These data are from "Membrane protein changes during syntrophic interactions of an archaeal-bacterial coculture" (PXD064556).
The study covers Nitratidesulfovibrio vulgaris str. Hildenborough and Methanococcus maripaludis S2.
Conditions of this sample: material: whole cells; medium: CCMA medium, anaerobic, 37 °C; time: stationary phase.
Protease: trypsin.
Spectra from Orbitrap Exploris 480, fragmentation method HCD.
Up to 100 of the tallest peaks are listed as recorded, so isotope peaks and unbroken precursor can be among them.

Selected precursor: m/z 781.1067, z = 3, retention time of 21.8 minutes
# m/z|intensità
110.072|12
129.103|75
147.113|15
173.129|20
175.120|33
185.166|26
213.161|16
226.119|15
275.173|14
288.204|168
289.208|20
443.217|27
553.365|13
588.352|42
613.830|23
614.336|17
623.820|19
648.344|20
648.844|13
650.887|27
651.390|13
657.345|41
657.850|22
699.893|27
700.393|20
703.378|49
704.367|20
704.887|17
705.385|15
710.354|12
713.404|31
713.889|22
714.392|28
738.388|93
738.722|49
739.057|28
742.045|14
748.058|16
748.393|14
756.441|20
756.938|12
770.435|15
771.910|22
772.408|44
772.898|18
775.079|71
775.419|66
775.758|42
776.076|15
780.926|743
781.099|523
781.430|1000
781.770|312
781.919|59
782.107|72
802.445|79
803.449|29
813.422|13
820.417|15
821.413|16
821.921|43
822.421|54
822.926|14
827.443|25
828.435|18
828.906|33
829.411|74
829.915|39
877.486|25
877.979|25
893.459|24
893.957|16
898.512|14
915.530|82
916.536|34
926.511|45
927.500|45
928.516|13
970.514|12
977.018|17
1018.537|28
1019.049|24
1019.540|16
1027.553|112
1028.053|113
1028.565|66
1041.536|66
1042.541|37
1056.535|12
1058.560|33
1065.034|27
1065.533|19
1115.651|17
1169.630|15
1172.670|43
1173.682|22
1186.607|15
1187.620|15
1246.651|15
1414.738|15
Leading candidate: SINRLENVDKGSIIVDGKDIR (99%)
Modified residues: none
Chemical formula: C99H173N31O34
Mass error: +9.5 ppm
Species: Nitratidesulfovibrio vulgaris
Neutral mass: 2340.298 Da
Fragment assignments: a(2) = 173.129, y(1) = 175.120, internal-IV-28 = 185.166, internal-IV = 213.161, y(2) = 288.204, y(2) isotope = 289.208, y(5) = 588.352, b(11)(2+) = 613.830, b(11)(2+) isotope = 614.336, b(12)-18(2+) = 648.344, b(12)-18(2+) isotope = 648.844, y(12)(2+) = 650.887, y(12)(2+) isotope = 651.390, b(12)(2+) = 657.345, b(12)(2+) isotope = 657.850, y(13)-17(2+) = 699.893, y(13)-17(2+) isotope = 700.393, y(6) = 703.378, b(13)-18(2+) = 704.887, b(13)-18(2+) isotope = 705.385, b(6) = 713.404, b(13)(2+) = 713.889, b(13)(2+) isotope = 714.392, b(14)(2+) = 770.435, prec(3+) = 781.099, prec(3+) isotope = 781.430, prec(3+) 2nd isotope = 781.770, prec(3+) 3rd isotope = 782.107, y(7) = 802.445, y(7) isotope = 803.449, b(7) = 827.443, b(16)(2+) = 877.486, b(16)(2+) isotope = 877.979, y(8)-17 = 898.512, y(8) = 915.530, y(8) isotope = 916.536, b(8) = 926.511, y(17)-17(2+) = 927.500, b(19)-18(2+) = 1018.537, b(19)(2+) = 1027.553, b(19)(2+) isotope = 1028.053, b(9) = 1041.536, b(9) isotope = 1042.541, y(10) = 1115.651, b(10) = 1169.630, y(11) = 1172.670, y(11) isotope = 1173.682